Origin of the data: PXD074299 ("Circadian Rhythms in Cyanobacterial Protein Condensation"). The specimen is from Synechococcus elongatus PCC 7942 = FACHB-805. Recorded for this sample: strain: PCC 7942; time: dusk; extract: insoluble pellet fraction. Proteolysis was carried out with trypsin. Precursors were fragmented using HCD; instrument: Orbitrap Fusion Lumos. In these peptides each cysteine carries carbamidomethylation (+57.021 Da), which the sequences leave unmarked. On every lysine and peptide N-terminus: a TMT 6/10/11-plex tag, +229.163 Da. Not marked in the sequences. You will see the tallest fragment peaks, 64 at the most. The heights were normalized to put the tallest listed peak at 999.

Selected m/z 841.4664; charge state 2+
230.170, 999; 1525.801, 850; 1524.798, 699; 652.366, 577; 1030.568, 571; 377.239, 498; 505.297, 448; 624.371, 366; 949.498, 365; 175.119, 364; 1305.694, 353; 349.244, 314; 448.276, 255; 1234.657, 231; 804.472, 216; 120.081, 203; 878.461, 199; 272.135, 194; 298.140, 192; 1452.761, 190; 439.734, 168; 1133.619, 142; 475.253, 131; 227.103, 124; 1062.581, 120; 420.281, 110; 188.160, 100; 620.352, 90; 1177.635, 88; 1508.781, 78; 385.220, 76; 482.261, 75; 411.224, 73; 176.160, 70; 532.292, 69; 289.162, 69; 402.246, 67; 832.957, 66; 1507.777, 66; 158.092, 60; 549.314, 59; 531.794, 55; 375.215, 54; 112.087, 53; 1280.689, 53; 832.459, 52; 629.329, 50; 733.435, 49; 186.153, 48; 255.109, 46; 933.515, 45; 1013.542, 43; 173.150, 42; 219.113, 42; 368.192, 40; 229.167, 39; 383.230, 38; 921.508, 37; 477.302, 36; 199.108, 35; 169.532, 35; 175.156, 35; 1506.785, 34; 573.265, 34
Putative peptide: FAGFPEAIAFLNR
Conf.: secure, 99%
Formula: C78[13C]4H121N18[15N]O19
Cleavages seen: 12 of 12
Order taken from the database: none
Peak identities:
230.170, 999 (tag ion); 1525.801, 850 (n/a); 1524.798, 699 (n/a); 652.366, 577 (b4); 1030.568, 571 (y9); 377.239, 498 (b1); 505.297, 448 (b3); 624.371, 366 (a4); 949.498, 365 (b7); 175.119, 364 (y1); 1305.694, 353 (y12); 349.244, 314 (a1); 448.276, 255 (b2); 1234.657, 231 (y11); 804.472, 216 (y7); 120.081, 203 (imm. F); 878.461, 199 (b6); 272.135, 194 (y2-NH3); 298.140, 192 (internal PEA); 1452.761, 190 (n/a); 439.734, 168 (n/a); 1133.619, 142 (b9); 475.253, 131 (n/a); 227.103, 124 (internal PE); 1062.581, 120 (b8); 420.281, 110 (a2); 188.160, 100 (n/a); 620.352, 90 (y5); 1177.635, 88 (y10); 1508.781, 78 (n/a); 385.220, 76 (y3-NH3); 482.261, 75 (internal PEAIA); 411.224, 73 (internal PEAI); 176.160, 70 (n/a); 532.292, 69 (y4-NH3); 289.162, 69 (y2); 402.246, 67 (y3); 832.957, 66 (precursor-NH3++); 1507.777, 66 (n/a); 158.092, 60 (y1-NH3); 549.314, 59 (y4); 531.794, 55 (n/a); 375.215, 54 (n/a); 112.087, 53 (imm. R-NH3); 1280.689, 53 (b10); 832.459, 52 (precursor-H2O++); 629.329, 50 (internal PEAIAF); 733.435, 49 (y6); 186.153, 48 (n/a); 255.109, 46 (n/a); 933.515, 45 (y8); 1013.542, 43 (y9-NH3); 173.150, 42 (n/a); 219.113, 42 (internal AF); 368.192, 40 (n/a); 229.167, 39 (n/a); 383.230, 38 (n/a); 921.508, 37 (a7); 477.302, 36 (a3); 199.108, 35 (internal PE-CO); 169.532, 35 (n/a); 175.156, 35 (n/a); 1506.785, 34 (n/a); 573.265, 34 (n/a)